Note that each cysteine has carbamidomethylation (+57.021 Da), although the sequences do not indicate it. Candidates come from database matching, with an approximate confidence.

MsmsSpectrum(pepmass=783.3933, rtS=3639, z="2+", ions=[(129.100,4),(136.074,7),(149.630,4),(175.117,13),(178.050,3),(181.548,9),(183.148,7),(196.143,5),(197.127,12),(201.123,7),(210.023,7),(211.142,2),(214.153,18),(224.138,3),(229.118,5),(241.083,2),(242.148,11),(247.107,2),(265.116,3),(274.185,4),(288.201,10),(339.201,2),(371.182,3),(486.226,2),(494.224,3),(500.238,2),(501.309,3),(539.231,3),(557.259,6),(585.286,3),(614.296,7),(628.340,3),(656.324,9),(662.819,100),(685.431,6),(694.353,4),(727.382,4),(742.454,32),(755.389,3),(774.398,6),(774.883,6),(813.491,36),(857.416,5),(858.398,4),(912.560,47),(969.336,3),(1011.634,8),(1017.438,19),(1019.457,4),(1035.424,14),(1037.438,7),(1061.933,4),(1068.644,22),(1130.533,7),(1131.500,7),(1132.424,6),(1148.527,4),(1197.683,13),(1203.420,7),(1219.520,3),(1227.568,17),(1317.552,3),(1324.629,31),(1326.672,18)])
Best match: QLPPICYNYEIR - near certain
Molecular formula: C71H108N18O20S | Monoisotopic mass: 1564.7708 Da | Precursor mass error: +0.8 ppm | Matched intensity: 44% | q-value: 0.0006 | Source protein: Mucin-5AC (MUC5AC, P98088) | Taxon: Homo sapiens | Cleavage: one end was not made by the enzyme | Residues whose order the peaks leave open: Q1-L2, N8-E10
Annotated peaks: y10 2+ at 662.819, y10 at 1324.629, y7 at 1017.438, a2 at 214.153, y9 at 1227.568, y1 at 175.117, b2 at 242.148, y2 at 288.201, internal-LP-CO at 183.148, imm(Y) at 136.074, y8 at 1130.533, y9 2+ at 614.296, prec-H2O 2+ at 774.398, y8-NH3 2+ at 557.259, prec-NH3 2+ at 774.883, y6 at 857.416, y5 at 694.353, b2-H2O at 224.138, internal-LP at 211.142, b3 at 339.201

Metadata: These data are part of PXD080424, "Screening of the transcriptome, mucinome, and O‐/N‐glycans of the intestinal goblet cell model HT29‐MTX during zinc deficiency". organism=Homo sapiens. Digestion of the proteins employed trypsin. Acquisition details: instrument Orbitrap Eclipse, fragmentation HCD.